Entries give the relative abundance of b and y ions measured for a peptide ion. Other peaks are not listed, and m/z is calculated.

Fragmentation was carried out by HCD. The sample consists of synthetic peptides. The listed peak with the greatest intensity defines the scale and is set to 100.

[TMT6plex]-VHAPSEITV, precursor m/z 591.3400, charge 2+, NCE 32
118.086 / 1 = y1+, 219.134 / 20 = y2+, 317.697 / 3 = b4++, 329.239 / 3 = b1+, 332.218 / 1 = y3+, 361.213 / 11 = b5++, 425.735 / 100 = b6++, 427.224 / 4 = y8++, 466.298 / 12 = b2+, 482.277 / 26 = b7++,
532.801 / 9 = b8++, 537.335 / 31 = b3+, 645.345 / 2 = y6+, 721.419 / 2 = b5+, 850.462 / 20 = b6+, 963.546 / 8 = b7+

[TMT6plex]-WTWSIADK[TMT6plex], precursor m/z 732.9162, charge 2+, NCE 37
376.276 / 100 = y1+, 416.250 / 53 = b1+, 491.303 / 23 = y2+, 517.297 / 41 = b2+, 562.340 / 40 = y3+, 675.424 / 21 = y4+, 703.377 / 19 = b3+, 762.456 / 38 = y5+, 790.409 / 32 = b4+, 903.493 / 14 = b5+,
948.535 / 23 = y6+, 974.530 / 10 = b6+, 1049.583 / 31 = y7+, 1089.557 / 25 = b7+

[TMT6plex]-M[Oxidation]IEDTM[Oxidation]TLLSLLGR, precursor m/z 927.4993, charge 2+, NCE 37
175.119 / 100 = y1+, 232.140 / 39 = y2+, 345.224 / 24 = y3+, 377.206 / 73 = b1+, 458.309 / 33 = y4+, 490.290 / 27 = b2+, 545.341 / 43 = y5+, 619.332 / 16 = b3+, 658.425 / 31 = y6+, 734.359 / 43 = b4+,
872.556 / 43 = y8+, 1083.490 / 12 = b7+, 1120.639 / 29 = y10+, 1196.574 / 6 = b8+, 1235.666 / 10 = y11+, 1364.709 / 24 = y12+, 1477.793 / 14 = y13+

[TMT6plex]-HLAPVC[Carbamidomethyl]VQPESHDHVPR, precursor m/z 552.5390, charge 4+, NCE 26
175.119 / 28 = y1+, 184.118 / 3 = b1++, 240.660 / 18 = b2++, 272.172 / 27 = y2+, 276.179 / 18 = b3++, 324.705 / 12 = b4++, 367.229 / 58 = b1+, 371.240 / 7 = y3+, 374.239 / 9 = b5++, 380.696 / 6 = y6++,
424.212 / 12 = y7++, 454.255 / 5 = b6++, 480.313 / 39 = b2+, 488.733 / 4 = y8++, 508.299 / 33 = y4+, 537.260 / 49 = y9++, 551.350 / 100 = b3+, 623.326 / 14 = y5+, 650.823 / 7 = y11++, 730.839 / 24 = y12++,
747.471 / 12 = b5+, 760.385 / 9 = y6+, 780.373 / 9 = y13++, 828.899 / 6 = y14++, 847.417 / 14 = y7+, 907.502 / 4 = b6+, 976.460 / 5 = y8+, 1073.512 / 50 = y9+, 1201.571 / 8 = y10+

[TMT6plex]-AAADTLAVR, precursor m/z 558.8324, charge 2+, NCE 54
175.119 / 100 = y1+, 274.187 / 10 = y2+, 301.207 / 41 = b1+, 345.224 / 6 = y3+, 372.244 / 30 = b2+, 443.282 / 19 = b3+, 458.309 / 4 = y4+, 558.308 / 79 = b4+, 559.356 / 10 = y5+, 659.356 / 24 = b5+,
674.383 / 1 = y6+, 772.440 / 3 = b6+

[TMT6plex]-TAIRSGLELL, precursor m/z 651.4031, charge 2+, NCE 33
132.102 / 7 = y1+, 245.186 / 16 = y2+, 331.218 / 11 = b1+, 379.740 / 6 = b5++, 402.255 / 7 = b2+, 464.793 / 5 = b7++, 529.314 / 100 = b8++, 585.856 / 54 = b9++, 671.440 / 2 = b4+, 787.467 / 3 = y7+,
900.551 / 5 = y8+, 971.588 / 9 = y9+, 1057.620 / 7 = b8+